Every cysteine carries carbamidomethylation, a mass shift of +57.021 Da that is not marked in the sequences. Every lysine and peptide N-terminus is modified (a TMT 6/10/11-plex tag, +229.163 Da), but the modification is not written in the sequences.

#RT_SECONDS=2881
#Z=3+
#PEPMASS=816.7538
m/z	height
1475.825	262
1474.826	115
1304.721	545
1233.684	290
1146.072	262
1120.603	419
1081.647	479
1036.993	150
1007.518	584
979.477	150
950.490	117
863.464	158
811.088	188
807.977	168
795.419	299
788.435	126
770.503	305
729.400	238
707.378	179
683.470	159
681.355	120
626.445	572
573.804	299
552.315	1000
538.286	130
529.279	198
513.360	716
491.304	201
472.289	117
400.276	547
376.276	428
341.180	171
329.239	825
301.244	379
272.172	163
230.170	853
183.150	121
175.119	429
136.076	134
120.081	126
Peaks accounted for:
376.276  y1 +K
491.304  y2 +D
811.088  parent-NH3+++
230.170  cleaved tag
Putative peptide: PDLETVSSEGGGGTLDNVDK (0.25); or VQSNCSLSPIQYLTDDK plus a sodium ion in place of a proton (+21.982 Da), site not determined (0.20)
The evidence is split between these peptides.
Measured neutral mass: 2447.240 Da

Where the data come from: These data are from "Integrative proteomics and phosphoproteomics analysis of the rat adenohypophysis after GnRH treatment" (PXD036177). Species of origin: Rattus norvegicus. Recorded for this sample: material: adenohypophysis; multiplexed conditions: negative control and GnRH (gonadorelin) treated. Digestion enzyme: trypsin. Instrument = Q Exactive HF; fragmentation = HCD.